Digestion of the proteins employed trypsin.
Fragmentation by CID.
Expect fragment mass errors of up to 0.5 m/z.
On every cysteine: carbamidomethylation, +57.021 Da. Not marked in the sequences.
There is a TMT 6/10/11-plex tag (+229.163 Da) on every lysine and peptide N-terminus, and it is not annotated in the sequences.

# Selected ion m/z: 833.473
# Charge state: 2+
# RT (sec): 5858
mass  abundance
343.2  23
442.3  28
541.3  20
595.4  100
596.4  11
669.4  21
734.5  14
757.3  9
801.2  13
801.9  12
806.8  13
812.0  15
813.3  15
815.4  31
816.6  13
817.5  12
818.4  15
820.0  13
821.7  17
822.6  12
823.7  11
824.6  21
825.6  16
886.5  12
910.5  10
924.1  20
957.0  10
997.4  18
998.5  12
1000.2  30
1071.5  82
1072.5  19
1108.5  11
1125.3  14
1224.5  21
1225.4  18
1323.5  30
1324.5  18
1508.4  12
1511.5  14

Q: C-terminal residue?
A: Arginine, written R.

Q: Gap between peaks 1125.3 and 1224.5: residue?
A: The interval measures 99.2 and matches valine (V), residue mass 99.1.

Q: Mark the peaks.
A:
m/z 343.2: b1
m/z 442.3: b2
m/z 541.3: b3
m/z 595.4: y5
m/z 596.4: y5+i
m/z 669.4: b4
m/z 824.6: precursor-H2O(2+)
m/z 910.5: y8
m/z 997.4: y9
m/z 998.5: y9+i
m/z 1071.5: b8
m/z 1072.5: b8+i
m/z 1108.5: y10-NH3
m/z 1125.3: y10
m/z 1224.5: y11
m/z 1225.4: y11+i
m/z 1323.5: y12
m/z 1324.5: y12+i

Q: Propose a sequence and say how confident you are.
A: LVVQSSIDSSVFR
Probability correct: 0.99
Other contenders: none in contention

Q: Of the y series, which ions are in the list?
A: y5, y8, y9, y10, y11 and y12.